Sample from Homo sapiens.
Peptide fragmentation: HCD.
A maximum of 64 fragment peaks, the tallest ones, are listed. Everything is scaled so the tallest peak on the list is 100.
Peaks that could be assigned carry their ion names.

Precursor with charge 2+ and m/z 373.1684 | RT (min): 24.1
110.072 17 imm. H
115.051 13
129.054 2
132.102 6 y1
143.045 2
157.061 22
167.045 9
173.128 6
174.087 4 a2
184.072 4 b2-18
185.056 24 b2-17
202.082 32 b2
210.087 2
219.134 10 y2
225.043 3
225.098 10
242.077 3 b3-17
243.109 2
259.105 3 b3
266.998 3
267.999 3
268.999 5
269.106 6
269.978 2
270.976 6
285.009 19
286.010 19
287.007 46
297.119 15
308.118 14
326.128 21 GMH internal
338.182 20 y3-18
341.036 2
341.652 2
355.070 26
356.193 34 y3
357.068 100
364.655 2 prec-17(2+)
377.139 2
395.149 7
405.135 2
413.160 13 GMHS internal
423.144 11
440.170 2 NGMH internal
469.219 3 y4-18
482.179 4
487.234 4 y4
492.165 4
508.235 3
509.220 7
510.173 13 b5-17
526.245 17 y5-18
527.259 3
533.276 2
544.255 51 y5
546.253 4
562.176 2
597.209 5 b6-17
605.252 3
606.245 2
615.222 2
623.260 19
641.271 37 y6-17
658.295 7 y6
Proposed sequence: SNGMHSL
ID confidence: 0.99
Mods: none
Formula: C29H48N10O11S
Precursor error: -0.3 ppm
Share of listed intensity explained: 44%
Protein match: Pre-rRNA-processing protein TSR1 homolog (TSR1, Q2NL82)
Organism: Homo sapiens